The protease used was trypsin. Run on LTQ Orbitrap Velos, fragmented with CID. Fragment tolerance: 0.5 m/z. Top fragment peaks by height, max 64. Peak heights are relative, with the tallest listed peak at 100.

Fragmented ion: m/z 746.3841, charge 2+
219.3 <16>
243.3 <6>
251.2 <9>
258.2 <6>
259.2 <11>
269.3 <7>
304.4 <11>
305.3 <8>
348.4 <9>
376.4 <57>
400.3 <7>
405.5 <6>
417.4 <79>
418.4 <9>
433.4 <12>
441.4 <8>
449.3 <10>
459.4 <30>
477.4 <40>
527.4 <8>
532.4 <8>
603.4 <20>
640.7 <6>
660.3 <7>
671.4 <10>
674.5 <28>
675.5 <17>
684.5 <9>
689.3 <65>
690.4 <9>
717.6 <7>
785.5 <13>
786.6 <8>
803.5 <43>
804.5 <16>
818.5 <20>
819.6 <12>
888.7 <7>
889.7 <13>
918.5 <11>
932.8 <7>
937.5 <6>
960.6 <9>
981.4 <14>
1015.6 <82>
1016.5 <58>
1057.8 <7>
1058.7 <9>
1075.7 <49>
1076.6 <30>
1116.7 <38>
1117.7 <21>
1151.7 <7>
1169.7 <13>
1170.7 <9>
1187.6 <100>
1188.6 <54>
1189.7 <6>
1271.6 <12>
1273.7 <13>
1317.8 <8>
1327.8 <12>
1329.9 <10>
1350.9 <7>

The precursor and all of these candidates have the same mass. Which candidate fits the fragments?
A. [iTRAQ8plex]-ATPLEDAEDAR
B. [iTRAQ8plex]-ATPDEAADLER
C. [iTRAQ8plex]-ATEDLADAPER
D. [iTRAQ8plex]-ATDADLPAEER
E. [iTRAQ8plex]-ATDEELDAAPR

[iTRAQ8plex]-ATPDEAADLER (B).

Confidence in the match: secure, 99%
Peaks accounted for: 304.4: y2+, 348.4: a1+, 376.4: b1+, 400.3: y3-NH3+, 417.4: y3+, 418.4: y3+ iso1, 459.4: b2-H2O+, 477.4: b2+, 532.4: y4+, 603.4: y5+, 671.4: b4-H2O+, 674.5: y6+, 689.3: b4+, 690.4: b4+ iso1, 785.5: y7-H2O+, 786.6: y7-H2O+ iso1, 803.5: y7+, 804.5: y7+ iso1, 818.5: b5+, 819.6: b5+ iso1, 889.7: b6+, 918.5: y8+, 960.6: b7+, 1015.6: y9+, 1016.5: y9+ iso1, 1075.7: b8+, 1076.6: b8+ iso1, 1116.7: y10+, 1117.7: y10+ iso1, 1317.8: b10+